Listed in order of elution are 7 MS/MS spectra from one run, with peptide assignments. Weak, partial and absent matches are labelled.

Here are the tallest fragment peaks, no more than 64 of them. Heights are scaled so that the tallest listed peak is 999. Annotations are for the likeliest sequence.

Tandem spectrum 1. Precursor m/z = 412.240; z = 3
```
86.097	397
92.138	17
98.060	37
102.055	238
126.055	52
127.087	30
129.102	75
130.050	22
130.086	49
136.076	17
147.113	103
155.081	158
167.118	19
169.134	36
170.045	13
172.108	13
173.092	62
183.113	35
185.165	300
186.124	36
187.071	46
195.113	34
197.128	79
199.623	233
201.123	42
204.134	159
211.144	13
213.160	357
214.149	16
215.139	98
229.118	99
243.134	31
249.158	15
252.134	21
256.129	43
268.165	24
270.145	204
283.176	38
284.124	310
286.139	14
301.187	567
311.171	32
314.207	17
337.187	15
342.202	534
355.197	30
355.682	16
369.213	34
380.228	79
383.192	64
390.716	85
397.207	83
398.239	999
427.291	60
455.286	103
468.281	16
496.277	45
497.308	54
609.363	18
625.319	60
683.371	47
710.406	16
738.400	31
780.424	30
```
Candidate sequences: no reliable match

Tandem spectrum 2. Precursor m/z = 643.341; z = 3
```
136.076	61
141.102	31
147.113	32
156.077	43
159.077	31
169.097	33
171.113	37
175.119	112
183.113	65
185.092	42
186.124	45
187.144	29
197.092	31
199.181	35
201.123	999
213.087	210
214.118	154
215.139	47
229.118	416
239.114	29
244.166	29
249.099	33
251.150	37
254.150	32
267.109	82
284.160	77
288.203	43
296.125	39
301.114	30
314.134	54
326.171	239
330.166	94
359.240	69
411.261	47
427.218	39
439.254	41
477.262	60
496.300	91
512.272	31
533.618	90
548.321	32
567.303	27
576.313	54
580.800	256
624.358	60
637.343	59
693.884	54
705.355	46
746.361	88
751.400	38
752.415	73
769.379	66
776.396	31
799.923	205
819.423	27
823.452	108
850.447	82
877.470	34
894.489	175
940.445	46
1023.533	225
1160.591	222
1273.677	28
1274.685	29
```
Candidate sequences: no peptide assigned

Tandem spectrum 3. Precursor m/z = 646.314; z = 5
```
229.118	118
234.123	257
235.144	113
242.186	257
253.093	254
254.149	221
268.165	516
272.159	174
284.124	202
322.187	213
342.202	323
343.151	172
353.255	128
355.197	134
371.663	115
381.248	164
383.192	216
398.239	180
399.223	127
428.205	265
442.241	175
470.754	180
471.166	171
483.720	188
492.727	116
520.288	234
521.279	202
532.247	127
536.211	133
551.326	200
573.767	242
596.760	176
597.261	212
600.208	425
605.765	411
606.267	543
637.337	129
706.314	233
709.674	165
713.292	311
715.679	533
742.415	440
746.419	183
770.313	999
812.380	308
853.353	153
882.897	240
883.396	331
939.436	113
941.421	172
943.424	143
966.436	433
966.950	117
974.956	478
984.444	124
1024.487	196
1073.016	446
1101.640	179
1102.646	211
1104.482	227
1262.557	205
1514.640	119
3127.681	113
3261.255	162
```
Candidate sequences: unassigned

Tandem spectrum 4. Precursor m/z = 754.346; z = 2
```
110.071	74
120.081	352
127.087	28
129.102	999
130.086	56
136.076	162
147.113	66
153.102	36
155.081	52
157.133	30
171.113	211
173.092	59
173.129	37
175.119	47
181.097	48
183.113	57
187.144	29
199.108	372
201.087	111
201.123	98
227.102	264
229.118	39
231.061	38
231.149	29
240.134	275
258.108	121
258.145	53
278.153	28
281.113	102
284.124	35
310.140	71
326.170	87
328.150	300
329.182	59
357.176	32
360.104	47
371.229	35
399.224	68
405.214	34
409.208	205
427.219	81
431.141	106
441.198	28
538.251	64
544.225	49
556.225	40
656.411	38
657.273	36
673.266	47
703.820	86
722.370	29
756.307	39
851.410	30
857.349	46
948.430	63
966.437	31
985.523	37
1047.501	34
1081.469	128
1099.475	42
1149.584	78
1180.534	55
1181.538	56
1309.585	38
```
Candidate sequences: unknown

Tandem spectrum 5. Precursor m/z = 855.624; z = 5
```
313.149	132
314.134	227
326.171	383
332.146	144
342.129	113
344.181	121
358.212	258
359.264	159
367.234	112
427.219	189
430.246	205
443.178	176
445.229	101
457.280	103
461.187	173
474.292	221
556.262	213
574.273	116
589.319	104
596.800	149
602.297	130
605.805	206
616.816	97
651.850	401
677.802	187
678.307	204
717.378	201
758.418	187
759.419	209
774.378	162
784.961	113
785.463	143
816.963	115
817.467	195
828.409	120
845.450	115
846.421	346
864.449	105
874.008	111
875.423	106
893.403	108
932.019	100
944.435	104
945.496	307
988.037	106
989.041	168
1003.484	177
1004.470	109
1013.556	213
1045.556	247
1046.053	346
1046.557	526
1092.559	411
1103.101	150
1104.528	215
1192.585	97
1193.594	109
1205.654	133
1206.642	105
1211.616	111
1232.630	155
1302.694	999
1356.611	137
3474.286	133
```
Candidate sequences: no reliable match

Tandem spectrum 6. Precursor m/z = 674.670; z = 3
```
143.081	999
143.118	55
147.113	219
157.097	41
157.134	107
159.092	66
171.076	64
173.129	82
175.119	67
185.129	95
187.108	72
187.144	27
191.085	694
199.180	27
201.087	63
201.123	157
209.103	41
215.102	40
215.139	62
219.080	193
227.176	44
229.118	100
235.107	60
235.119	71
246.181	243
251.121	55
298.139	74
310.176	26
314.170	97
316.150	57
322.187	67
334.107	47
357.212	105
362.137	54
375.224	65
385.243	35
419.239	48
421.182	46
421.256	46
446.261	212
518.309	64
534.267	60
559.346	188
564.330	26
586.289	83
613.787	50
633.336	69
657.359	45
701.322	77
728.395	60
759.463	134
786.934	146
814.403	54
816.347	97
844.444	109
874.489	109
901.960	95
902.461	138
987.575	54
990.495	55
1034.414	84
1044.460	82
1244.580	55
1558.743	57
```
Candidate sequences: not identified

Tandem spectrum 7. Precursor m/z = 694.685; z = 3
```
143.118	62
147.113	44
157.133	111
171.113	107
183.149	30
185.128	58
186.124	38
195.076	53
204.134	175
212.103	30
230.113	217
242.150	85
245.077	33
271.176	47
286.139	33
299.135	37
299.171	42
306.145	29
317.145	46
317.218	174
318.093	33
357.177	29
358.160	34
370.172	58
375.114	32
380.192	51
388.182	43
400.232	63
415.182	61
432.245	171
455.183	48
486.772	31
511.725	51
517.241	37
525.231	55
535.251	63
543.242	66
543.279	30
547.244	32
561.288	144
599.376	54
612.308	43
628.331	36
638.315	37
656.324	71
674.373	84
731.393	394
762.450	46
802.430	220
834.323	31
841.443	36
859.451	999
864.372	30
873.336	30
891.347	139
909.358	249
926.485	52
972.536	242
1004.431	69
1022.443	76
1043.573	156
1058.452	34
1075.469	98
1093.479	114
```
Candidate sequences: no confident match

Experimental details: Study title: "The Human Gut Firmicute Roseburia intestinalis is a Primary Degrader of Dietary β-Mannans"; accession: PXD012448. The biological material was derived from Roseburia intestinalis L1-82. Mid-exponential cultures; bead-beating lysis, TCA precipitation, SDS-PAGE cut into five slices, in-gel tryptic digestion, C18 ZipTip desalting; nanoLC-MS/MS on Q Exactive; MaxQuant label-free quantification. Sample conditions: strain: L1-82; genome: PRJNA30005; medium: YCFA with 0.5% acetylated galactoglucomannan; time: mid-exponential phase. Proteolytic enzyme: trypsin. Which instrument and fragmentation? Q Exactive and HCD.